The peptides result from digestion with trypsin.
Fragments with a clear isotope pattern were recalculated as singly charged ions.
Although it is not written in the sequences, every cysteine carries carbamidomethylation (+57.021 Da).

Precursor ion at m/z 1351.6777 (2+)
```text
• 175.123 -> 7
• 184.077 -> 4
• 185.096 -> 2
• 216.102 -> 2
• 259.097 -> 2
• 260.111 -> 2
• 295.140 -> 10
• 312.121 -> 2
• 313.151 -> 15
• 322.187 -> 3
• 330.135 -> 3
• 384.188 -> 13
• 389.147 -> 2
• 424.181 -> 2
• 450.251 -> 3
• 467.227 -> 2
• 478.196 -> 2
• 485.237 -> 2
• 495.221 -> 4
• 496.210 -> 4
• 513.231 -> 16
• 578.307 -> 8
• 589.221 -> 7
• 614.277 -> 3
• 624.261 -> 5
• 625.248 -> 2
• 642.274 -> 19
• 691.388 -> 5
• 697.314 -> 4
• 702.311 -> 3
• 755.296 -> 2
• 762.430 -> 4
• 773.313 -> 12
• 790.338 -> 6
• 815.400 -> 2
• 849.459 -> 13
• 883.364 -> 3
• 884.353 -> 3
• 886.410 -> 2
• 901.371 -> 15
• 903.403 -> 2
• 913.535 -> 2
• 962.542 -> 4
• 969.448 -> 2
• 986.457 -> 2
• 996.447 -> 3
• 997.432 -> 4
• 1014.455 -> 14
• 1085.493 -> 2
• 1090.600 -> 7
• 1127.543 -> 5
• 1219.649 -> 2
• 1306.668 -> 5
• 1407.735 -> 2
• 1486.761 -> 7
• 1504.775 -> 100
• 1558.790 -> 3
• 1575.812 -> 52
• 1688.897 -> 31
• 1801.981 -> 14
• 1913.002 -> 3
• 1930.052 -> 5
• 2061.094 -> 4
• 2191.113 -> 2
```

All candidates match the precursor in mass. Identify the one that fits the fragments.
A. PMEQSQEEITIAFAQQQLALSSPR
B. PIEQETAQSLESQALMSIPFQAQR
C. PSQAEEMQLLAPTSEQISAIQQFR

Which one? C, PSQAEEMQLLAPTSEQISAIQQFR.

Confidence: 0.98
Peak assignments: b3-18 = 295.140 | b3 = 313.151 | y2 = 322.187 | b4 = 384.188 | internal EMQ = 389.147 | y3 = 450.251 | a5 = 485.237 | b5-18 = 495.221 | b5-17 = 496.210 | b5 = 513.231 | y4 = 578.307 | a6 = 614.277 | b6-18 = 624.261 | b6-17 = 625.248 | b6 = 642.274 | y5 = 691.388 | b7-18 = 755.296 | y6 = 762.430 | b7 = 773.313 | y7 = 849.459 | b8-18 = 883.364 | b8-17 = 884.353 | b8 = 901.371 | y8 = 962.542 | a9 = 986.457 | b9-18 = 996.447 | b9-17 = 997.432 | b9 = 1014.455 | y9 = 1090.600 | b10 = 1127.543 | y10 = 1219.649 | y11 = 1306.668 | y12 = 1407.735 | y13-18 = 1486.761 | y13 = 1504.775 | y14-17 = 1558.790 | y14 = 1575.812 | y15 = 1688.897 | y16 = 1801.981 | y17-17 = 1913.002 | y17 = 1930.052 | y18 = 2061.094